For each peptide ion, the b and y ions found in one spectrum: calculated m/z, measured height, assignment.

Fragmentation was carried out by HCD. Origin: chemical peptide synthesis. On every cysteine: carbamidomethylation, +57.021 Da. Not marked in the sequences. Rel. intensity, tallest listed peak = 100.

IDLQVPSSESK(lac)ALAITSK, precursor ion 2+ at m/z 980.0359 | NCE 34
[
[147.113]=7 "y1"
[229.118]=42 "b2"
[234.145]=8 "y2"
[335.193]=19 "y3"
[342.202]=29 "b3"
[448.277]=10 "y4"
[470.261]=30 "b4"
[519.314]=15 "y5"
[569.329]=13 "b5"
[632.398]=12 "y6"
[695.875]=6 "y13(2+)"
[703.435]=12 "y7"
[903.551]=4 "y8"
[990.583]=6 "y9"
[1119.626]=4 "y10"
[1206.658]=5 "y11"
[1293.690]=5 "y12"
[1390.742]=100 "y13"
[1489.811]=8 "y14"
]

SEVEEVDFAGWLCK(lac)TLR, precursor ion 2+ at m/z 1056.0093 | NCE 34
[
[175.119]=37 "y1"
[217.082]=100 "b2"
[288.203]=13 "y2"
[316.150]=49 "b3"
[389.251]=19 "y3"
[445.193]=34 "b4"
[574.235]=26 "b5"
[589.367]=13 "y4"
[673.304]=6 "b6"
[935.399]=4 "b8"
[1105.582]=36 "y8"
]

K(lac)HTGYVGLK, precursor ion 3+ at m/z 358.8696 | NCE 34
[
[147.113]=100 "y1"
[248.629]=4 "b4(2+)"
[260.197]=17 "y2"
[317.218]=65 "y3"
[338.182]=95 "b2"
[416.287]=21 "y4"
[439.230]=12 "b3"
[496.251]=24 "b4"
[659.315]=19 "b5"
]

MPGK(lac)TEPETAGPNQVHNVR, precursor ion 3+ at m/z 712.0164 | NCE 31
[
[175.119]=26 "y1"
[229.101]=6 "b2"
[263.148]=4 "y4(2+)"
[274.187]=6 "y2"
[286.122]=27 "b3"
[312.682]=1 "y5(2+)"
[388.230]=21 "y3"
[433.733]=4 "y7(2+)"
[471.715]=3 "b8(2+)"
[482.260]=23 "y8(2+)"
[486.238]=17 "b4"
[510.770]=39 "y9(2+)"
[525.289]=30 "y4"
[546.289]=55 "y10(2+)"
[557.758]=2 "b10(2+)"
[596.813]=100 "y11(2+)"
[624.358]=17 "y5"
[661.334]=8 "y12(2+)"
[709.860]=45 "y13(2+)"
[716.328]=31 "b6"
[752.416]=13 "y6"
[755.846]=5 "b14(2+)"
[774.382]=1 "y14(2+)"
[813.381]=3 "b7"
[824.906]=5 "y15(2+)"
[866.459]=7 "y7"
[942.424]=9 "b8"
[953.474]=35 "y17(2+)"
[963.512]=28 "y8"
[1002.001]=3 "y18(2+)"
[1020.533]=37 "y9"
[1043.471]=2 "b9"
[1114.509]=1 "b10"
[1171.530]=6 "b11"
[1192.618]=40 "y11"
[1418.714]=1 "y13"
[1547.756]=1 "y14"
]

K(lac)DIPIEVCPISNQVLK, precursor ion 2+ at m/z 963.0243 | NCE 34
[
[147.113]=12 "y1"
[260.197]=20 "y2"
[316.150]=100 "b2"
[359.265]=4 "y3"
[429.234]=61 "b3"
[487.324]=5 "y4"
[526.287]=7 "b4"
[601.367]=12 "y5"
[688.399]=21 "y6"
[768.414]=3 "b6"
[898.536]=58 "y8"
]

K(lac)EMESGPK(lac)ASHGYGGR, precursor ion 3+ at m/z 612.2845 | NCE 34
[
[175.119]=14 "y1"
[232.140]=7 "y2"
[289.162]=21 "y3"
[323.656]=11 "y6(2+)"
[330.166]=85 "b2"
[367.172]=6 "y7(2+)"
[402.691]=5 "y8(2+)"
[452.225]=17 "y4"
[461.206]=35 "b3"
[502.749]=8 "y9(2+)"
[509.247]=75 "y5"
[551.275]=80 "y10(2+)"
[579.786]=75 "y11(2+)"
[590.249]=7 "b4"
[595.274]=2 "b10(2+)"
[623.302]=91 "y12(2+)"
[646.306]=52 "y6"
[677.281]=2 "b5"
[687.823]=30 "y13(2+)"
[733.338]=98 "y7"
[753.344]=62 "y14(2+)"
[804.375]=100 "y8"
[817.865]=16 "y15(2+)"
[1004.491]=21 "y9"
[1101.544]=32 "y10"
[1158.565]=25 "y11"
[1189.541]=1 "b10"
[1245.597]=29 "y12"
[1374.640]=6 "y13"
]

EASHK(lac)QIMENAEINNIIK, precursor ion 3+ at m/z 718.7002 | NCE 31
[
[147.113]=88 "y1"
[201.087]=10 "b2"
[244.166]=15 "y4(2+)"
[260.197]=18 "y2"
[373.281]=6 "y3"
[377.180]=9 "b6(2+)"
[425.178]=2 "b4"
[499.242]=11 "b8(2+)"
[601.367]=67 "y5"
[620.785]=10 "b10(2+)"
[625.294]=48 "b5"
[656.304]=6 "b11(2+)"
[701.374]=82 "y12(2+)"
[714.451]=37 "y6"
[720.825]=8 "b12(2+)"
[753.353]=66 "b6"
[843.493]=33 "y7"
[866.437]=100 "b7"
[914.531]=35 "y8"
[997.477]=7 "b8"
[1028.573]=14 "y9"
[1157.616]=13 "y10"
[1240.563]=10 "b10"
[1311.600]=6 "b11"
[1440.642]=19 "b12"
]

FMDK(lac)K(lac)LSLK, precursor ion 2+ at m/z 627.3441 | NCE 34
[
[147.113]=39 "y1"
[260.197]=27 "y2"
[279.116]=11 "b2"
[347.229]=33 "y3"
[394.143]=5 "b3"
[430.776]=3 "y6(2+)"
[460.313]=23 "y4"
[553.810]=3 "y8(2+)"
[594.259]=5 "b4"
[660.429]=33 "y5"
[794.375]=4 "b5"
[860.545]=23 "y6"
[975.572]=100 "y7"
[1106.613]=30 "y8"
]

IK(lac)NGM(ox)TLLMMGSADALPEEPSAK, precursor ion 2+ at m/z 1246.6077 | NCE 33
[
[147.113]=4 "y1"
[305.182]=5 "y3"
[314.207]=11 "b2"
[402.235]=55 "y4"
[428.250]=4 "b3"
[531.277]=6 "y5"
[757.373]=100 "y7"
[846.439]=6 "b7"
[870.457]=11 "y8"
[941.494]=9 "y9"
[1271.611]=14 "y13"
[1402.652]=7 "y14"
[1533.692]=7 "y15"
]

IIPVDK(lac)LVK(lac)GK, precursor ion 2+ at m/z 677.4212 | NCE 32
[
[147.113]=10 "y1"
[204.134]=17 "y2"
[227.175]=12 "b2"
[404.250]=18 "y3"
[423.297]=2 "b4"
[426.265]=2 "b7(2+)"
[466.277]=1 "y7(2+)"
[503.319]=10 "y4"
[564.337]=100 "y9(2+)"
[616.403]=4 "y5"
[620.879]=3 "y10(2+)"
[816.519]=13 "y6"
[931.546]=33 "y7"
[1030.614]=7 "y8"
[1127.667]=34 "y9"
]

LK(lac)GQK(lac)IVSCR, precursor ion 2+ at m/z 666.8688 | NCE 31
[
[175.119]=100 "y1"
[314.207]=26 "b2"
[499.287]=12 "b4"
[634.334]=1 "y5"
[998.588]=5 "b8"
[1019.530]=7 "y8"
]

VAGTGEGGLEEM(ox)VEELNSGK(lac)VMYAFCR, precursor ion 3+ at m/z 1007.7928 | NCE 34
[
[171.113]=39 "b2"
[175.119]=100 "y1"
[228.134]=36 "b3"
[329.182]=15 "b4"
[742.373]=17 "b9"
[871.416]=16 "b10"
[1000.458]=40 "b11"
[1147.494]=27 "b12"
[1197.045]=46 "y19(2+)"
[1203.565]=21 "y9"
]